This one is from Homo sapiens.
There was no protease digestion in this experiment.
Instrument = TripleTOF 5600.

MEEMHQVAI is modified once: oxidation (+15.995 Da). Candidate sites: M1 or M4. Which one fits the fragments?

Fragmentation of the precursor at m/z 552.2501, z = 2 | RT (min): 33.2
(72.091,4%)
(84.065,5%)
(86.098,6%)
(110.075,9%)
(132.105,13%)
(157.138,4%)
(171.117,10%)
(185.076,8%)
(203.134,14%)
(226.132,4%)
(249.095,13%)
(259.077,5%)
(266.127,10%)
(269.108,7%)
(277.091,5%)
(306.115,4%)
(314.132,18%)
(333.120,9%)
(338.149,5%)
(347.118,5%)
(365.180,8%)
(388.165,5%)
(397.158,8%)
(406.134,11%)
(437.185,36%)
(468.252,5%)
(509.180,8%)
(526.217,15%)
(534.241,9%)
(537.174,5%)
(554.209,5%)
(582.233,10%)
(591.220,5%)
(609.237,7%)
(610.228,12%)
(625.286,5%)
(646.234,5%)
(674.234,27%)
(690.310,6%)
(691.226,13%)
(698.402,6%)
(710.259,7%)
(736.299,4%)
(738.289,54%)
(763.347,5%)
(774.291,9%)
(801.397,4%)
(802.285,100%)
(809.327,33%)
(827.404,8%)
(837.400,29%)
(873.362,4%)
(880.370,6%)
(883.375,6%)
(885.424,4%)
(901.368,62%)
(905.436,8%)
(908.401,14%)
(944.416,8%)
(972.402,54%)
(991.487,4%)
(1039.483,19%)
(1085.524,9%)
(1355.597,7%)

b2 at 277.091, b3 at 406.134 and y7 at 827.404 can be explained by M1 but not by M4. The site is M1: M[Oxidation]EEMHQVAI.

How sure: 0.99
Matched peaks: 86.098 -> imm(L/I); 110.075 -> imm(H); 132.105 -> y1; 249.095 -> a2; 259.077 -> b2-H2O; 277.091 -> b2; 406.134 -> b3; 509.180 -> a4; 526.217 -> internal EMHQ; 537.174 -> b4; 674.234 -> b5; 802.285 -> b6; 827.404 -> y7; 901.368 -> b7; 908.401 -> b8-CH4SO; 972.402 -> b8